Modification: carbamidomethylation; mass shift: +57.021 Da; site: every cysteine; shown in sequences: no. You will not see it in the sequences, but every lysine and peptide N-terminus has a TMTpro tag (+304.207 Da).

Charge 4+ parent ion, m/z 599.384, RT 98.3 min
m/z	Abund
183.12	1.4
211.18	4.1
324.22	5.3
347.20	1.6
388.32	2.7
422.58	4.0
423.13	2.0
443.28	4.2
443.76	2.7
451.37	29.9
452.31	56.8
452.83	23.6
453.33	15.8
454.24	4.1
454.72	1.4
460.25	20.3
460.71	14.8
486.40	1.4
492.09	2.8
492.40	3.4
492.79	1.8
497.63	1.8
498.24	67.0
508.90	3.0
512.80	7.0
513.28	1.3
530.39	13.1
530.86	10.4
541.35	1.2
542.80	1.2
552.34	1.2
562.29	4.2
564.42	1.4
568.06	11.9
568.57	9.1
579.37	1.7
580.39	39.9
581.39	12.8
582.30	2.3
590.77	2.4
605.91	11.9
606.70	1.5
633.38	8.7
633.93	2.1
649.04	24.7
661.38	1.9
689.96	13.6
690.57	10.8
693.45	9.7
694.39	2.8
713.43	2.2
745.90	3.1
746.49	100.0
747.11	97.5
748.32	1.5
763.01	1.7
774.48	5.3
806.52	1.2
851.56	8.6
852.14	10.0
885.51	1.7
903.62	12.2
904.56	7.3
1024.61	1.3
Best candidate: ISNVKDLLPLLEK [confident]
Elemental formula: C92[13C]21H195N19[15N]6O29; Monoisotopic mass: 2393.5079 Da; Intensity explained: 42%; Observed mass: 2393.507 Da; Order not fixed by the main ion series: I1-D6, P9-L10
Annotated peaks: 746.49 [b8^2+]; 452.31 [y5^2+]; 580.39 [y2]; 451.37 [y1]; 689.96 [b7^2+]; 581.39 [y2 M+1]; 903.62 [y5]; 693.45 [y3]; 633.38 [b6^2+]; 851.56 [b10^2+]; 904.56 [y5 M+1]; 562.29 [y2-H2O]; 508.90 [y6^2+]; 694.39 [y3 M+1]

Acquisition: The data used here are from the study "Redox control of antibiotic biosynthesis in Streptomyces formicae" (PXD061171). Organism: Streptomyces formicae. Conditions of this sample: material: whole-cell biomass; medium: SFM agar; time: 5 days growth. Protease: trypsin. Fragmentation by CID; spectra measured on Orbitrap Eclipse. Fragments were measured at unit resolution, so match them within 0.5 m/z.